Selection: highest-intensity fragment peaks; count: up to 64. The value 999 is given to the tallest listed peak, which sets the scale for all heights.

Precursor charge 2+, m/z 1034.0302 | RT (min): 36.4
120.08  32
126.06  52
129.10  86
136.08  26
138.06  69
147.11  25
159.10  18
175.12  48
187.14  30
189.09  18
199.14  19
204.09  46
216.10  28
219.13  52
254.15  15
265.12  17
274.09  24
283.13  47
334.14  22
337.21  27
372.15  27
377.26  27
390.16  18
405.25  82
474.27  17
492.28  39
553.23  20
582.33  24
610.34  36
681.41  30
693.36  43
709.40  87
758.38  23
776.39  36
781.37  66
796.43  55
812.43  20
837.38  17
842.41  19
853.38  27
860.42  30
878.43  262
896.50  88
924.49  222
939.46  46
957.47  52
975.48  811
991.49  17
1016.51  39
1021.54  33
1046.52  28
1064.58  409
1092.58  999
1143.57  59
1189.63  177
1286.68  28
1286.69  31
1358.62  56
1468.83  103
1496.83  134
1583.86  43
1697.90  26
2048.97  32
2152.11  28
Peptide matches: {"GREGPIVSQPAPPPISGGSTY": "very high"}
PTMs: none | Theoretical neutral mass: 2066.0433 Da | Precursor mass error: +1.2 ppm | Explained intensity: 79% | Cleavages seen: 12 of 20 | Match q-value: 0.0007 | Protein: Fibrinogen beta chain (EOD39_15608, A0A444UCL7) | Protein positions: 42-62 | Precursor neutral mass: 2066.046 Da | Residues the ladder does not order: G1-I6, P14-I15, T20-Y21
Marked peaks:
136.08	immonium Y
189.09	int. ST
216.10	int. SQ
265.12	y2-H2O
283.13	y2
405.25	int. PPPI
492.28	int. PPPIS
553.23	y6-H2O
582.33	a6
610.34	b6
681.41	a7
709.40	b7
781.37	y8
796.43	b8
812.43	b17-NH3++
860.42	y9-H2O
878.43	y9
896.50	a9
924.49	b9
957.47	y10-H2O
975.48	y10
1021.54	b10
1046.52	y11
1064.58	a11
1092.58	b11
1143.57	y12
1189.63	b12
1286.69	b13
1468.83	a15
1496.83	b15
1583.86	b16
1697.90	b18

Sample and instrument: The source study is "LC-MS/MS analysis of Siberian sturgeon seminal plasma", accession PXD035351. The origin of the sample is Acipenser baerii. Sample conditions: material: seminal plasma; treatment: LH-RH injection. Protease used: trypsin. Mass spectrometer used: Orbitrap Exploris 480.